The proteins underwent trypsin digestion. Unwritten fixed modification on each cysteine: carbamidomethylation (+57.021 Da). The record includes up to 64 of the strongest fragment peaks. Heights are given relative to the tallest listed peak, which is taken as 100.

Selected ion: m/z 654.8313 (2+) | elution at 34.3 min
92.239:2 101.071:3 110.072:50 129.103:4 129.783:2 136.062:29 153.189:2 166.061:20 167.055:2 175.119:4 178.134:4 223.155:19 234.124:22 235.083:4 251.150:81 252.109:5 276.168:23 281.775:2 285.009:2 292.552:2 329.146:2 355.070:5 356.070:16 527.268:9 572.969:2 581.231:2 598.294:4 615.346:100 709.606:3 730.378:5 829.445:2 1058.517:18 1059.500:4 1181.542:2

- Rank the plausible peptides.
  LHNDVDPIETR (99%)

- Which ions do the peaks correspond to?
  110.072 (imm H) | 175.119 (y1) | 223.155 (a2) | 251.150 (b2) | 252.109 (internal HN) | 276.168 (y2) | 329.146 (internal NDV) | 598.294 (y10++) | 615.346 (y5) | 730.378 (y6) | 829.445 (y7) | 1058.517 (y9)

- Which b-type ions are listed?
  b2.

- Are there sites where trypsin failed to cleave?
  No.